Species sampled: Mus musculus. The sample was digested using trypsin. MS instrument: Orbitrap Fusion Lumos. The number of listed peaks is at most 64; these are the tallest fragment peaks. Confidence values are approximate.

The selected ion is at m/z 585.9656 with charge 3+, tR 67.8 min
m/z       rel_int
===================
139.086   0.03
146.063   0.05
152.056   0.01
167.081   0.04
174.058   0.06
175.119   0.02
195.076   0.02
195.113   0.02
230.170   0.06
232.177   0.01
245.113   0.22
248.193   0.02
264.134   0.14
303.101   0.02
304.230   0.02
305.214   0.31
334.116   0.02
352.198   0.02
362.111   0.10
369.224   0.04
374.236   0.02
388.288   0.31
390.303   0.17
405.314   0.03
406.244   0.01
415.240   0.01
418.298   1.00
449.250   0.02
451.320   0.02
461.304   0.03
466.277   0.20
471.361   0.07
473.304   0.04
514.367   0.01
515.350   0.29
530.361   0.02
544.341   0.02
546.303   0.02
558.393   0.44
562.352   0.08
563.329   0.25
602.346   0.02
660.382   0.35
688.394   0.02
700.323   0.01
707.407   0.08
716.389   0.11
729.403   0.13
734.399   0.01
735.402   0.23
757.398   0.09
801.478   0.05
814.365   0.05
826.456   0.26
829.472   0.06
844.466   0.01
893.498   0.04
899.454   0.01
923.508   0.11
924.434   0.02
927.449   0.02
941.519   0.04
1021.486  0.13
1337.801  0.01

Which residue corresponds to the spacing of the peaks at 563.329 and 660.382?
The spacing comes out at 97.053. That corresponds to proline (P), residue mass 97.053.

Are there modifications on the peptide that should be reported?
Yes - acetylation on the N-terminus, a TMTpro tag on K3 and phosphorylation on S6.

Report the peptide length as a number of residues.
It has 12 residues.

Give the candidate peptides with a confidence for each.
[+42.0106]-MEK[+304.2071]PPS[+79.9663]PPPPPR, probability 99%

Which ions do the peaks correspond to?
660.382 = y6, 305.214 = tag ion, 826.456 = y8-98, 563.329 = y5, 735.402 = b3, 466.277 = y4, 729.403 = y7-98, 1021.486 = y9, 923.508 = y9-98, 362.111 = internal PPS[+79.9663], 707.407 = a3, 174.058 = b1, 146.063 = a1, 369.224 = y3, 546.303 = y5-17, 449.250 = y4-17, 352.198 = y3-17, 303.101 = b2, 924.434 = y8, 175.119 = y1

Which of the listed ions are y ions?
y1, y3, y4, y5, y6, y8 and y9.

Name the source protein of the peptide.
Thioredoxin reductase 3 (Txnrd3, Q99MD6), residues 1 to 12.

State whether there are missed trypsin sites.
None present.

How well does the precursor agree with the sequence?
The expected m/z is 585.9657, making the error -0.1 ppm.